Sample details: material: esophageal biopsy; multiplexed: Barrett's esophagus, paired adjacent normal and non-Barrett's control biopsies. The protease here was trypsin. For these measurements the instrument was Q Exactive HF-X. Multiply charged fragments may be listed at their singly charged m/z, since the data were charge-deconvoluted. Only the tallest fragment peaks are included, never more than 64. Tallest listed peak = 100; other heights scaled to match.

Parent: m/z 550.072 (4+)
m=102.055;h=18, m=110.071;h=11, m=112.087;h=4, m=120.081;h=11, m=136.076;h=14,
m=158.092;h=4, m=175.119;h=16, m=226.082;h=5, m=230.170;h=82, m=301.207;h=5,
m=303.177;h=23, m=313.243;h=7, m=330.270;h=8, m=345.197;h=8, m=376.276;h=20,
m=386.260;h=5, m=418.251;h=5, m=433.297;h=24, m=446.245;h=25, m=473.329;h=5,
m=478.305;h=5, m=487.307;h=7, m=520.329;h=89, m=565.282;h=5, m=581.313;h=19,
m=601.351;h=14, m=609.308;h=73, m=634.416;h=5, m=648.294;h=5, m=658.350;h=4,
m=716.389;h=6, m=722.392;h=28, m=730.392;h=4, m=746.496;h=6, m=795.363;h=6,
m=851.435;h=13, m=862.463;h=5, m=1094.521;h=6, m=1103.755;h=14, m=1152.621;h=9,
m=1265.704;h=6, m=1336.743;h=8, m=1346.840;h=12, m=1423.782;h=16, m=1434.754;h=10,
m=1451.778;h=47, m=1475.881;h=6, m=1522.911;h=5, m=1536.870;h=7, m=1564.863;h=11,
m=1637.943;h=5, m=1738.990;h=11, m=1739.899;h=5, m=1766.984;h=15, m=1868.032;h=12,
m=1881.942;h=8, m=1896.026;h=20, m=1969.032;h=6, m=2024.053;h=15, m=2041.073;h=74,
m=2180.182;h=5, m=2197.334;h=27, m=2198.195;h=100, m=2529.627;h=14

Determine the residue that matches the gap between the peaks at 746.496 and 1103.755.
The interval measures 357.259 and matches lysine (K) with a TMT 6/10/11-plex tag, residue mass 357.258.

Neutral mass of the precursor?
Neutral mass = 4 × (m/z − 1.00728) = 2196.259 Da.

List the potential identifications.
1. (+229.16)-DTYIENEK(+229.16)LISGK(+229.16) [0.99]

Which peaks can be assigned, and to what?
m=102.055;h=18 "imm(E)", m=110.071;h=11 "none", m=112.087;h=4 "none", m=120.081;h=11 "none", m=136.076;h=14 "imm(Y)",
m=158.092;h=4 "none", m=175.119;h=16 "none", m=226.082;h=5 "none", m=230.170;h=82 "intact tag", m=301.207;h=5 "none",
m=303.177;h=23 "none", m=313.243;h=7 "none", m=330.270;h=8 "none", m=345.197;h=8 "b1", m=376.276;h=20 "y1",
m=386.260;h=5 "none", m=418.251;h=5 "a2", m=433.297;h=24 "y2", m=446.245;h=25 "b2", m=473.329;h=5 "none",
m=478.305;h=5 "none", m=487.307;h=7 "int. EK(+229.16)", m=520.329;h=89 "y3", m=565.282;h=5 "none", m=581.313;h=19 "a3",
m=601.351;h=14 "int. NEK(+229.16)", m=609.308;h=73 "b3", m=634.416;h=5 "none", m=648.294;h=5 "none", m=658.350;h=4 "none",
m=716.389;h=6 "none", m=722.392;h=28 "b4", m=730.392;h=4 "int. ENEK(+229.16)", m=746.496;h=6 "y5", m=795.363;h=6 "none",
m=851.435;h=13 "b5", m=862.463;h=5 "none", m=1094.521;h=6 "b7", m=1103.755;h=14 "y6", m=1152.621;h=9 "none",
m=1265.704;h=6 "none", m=1336.743;h=8 "none", m=1346.840;h=12 "y8", m=1423.782;h=16 "a8", m=1434.754;h=10 "b8-17",
m=1451.778;h=47 "b8", m=1475.881;h=6 "y9", m=1522.911;h=5 "none", m=1536.870;h=7 "a9", m=1564.863;h=11 "b9",
m=1637.943;h=5 "none", m=1738.990;h=11 "none", m=1739.899;h=5 "none", m=1766.984;h=15 "none", m=1868.032;h=12 "none",
m=1881.942;h=8 "none", m=1896.026;h=20 "none", m=1969.032;h=6 "none", m=2024.053;h=15 "none", m=2041.073;h=74 "none",
m=2180.182;h=5 "none", m=2197.334;h=27 "none", m=2198.195;h=100 "none", m=2529.627;h=14 "none"

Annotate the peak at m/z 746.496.
m/z 746.496: y5, the last 5 residues (LISGK), charge 1+.

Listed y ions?
y1, y2, y3, y5, y6, y8 and y9.

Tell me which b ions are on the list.
b1, b2, b3, b4, b5, b7, b8 and b9.

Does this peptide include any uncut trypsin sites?
1, namely after K8.